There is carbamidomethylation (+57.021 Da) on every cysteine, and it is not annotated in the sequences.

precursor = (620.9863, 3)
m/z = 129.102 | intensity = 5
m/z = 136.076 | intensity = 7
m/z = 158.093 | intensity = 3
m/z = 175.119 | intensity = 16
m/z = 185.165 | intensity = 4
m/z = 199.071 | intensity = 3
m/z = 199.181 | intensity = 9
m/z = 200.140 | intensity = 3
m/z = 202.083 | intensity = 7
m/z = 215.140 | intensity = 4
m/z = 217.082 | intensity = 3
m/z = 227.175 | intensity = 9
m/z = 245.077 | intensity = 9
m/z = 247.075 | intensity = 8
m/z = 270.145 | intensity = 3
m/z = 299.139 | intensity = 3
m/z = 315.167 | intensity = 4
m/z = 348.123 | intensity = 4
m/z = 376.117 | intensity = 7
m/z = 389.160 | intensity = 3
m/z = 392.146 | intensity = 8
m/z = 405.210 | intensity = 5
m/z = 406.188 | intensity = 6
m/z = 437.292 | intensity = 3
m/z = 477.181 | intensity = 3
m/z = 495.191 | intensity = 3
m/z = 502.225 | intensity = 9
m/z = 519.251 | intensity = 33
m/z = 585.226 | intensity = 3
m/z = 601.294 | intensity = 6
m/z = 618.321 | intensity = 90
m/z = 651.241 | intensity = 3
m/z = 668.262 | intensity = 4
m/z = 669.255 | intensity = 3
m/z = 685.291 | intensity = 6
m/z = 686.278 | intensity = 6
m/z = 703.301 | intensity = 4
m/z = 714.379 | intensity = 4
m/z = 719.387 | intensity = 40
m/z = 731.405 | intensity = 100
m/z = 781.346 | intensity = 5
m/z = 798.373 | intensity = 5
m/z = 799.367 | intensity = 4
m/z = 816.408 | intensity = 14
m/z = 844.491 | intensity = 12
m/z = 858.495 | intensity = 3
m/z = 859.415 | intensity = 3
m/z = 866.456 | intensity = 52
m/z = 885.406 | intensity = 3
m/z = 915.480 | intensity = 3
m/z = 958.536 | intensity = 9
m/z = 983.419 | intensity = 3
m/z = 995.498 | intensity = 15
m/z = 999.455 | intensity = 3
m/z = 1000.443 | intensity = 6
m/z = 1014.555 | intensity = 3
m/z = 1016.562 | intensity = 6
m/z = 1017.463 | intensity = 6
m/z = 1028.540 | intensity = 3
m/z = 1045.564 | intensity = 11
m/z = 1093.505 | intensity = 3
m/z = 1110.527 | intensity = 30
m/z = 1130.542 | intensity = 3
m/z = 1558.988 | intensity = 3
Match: AGNSNSATLSNIIVNTER
Certainty: very strong
Modifications: none; Elemental formula: C75H129N25O30; Monoisotopic mass: 1859.9337 Da; Precursor error: +1.8 ppm; Protein match: OmpA family protein (FUT82_09680, A0AAE6ITW8); Residues: 557-574
Peak labels: 731.405 y6; 618.321 y5; 519.251 y4; 175.119 y1; 844.491 y7; 1045.564 y9; 199.181 int(II-CO); 958.536 y8; 227.175 int(II); 502.225 y4-NH3; 202.083 int(NS); 1017.463 b11; 685.291 b8-H2O; 601.294 y5-NH3; 686.278 b8-NH3; 405.210 y3; 798.373 b9-H2O; 215.140 int(TL); 714.379 y6-NH3; 315.167 int(LSN); 703.301 b8; 1130.542 b12; 999.455 b11-H2O; 585.226 b7-NH3; 885.406 b10-H2O; 1028.540 y9-NH3; 158.093 y1-NH3

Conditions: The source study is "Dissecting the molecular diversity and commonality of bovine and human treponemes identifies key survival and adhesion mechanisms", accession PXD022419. Proteolytic enzyme: trypsin. What were the spectra measured on? Q Exactive.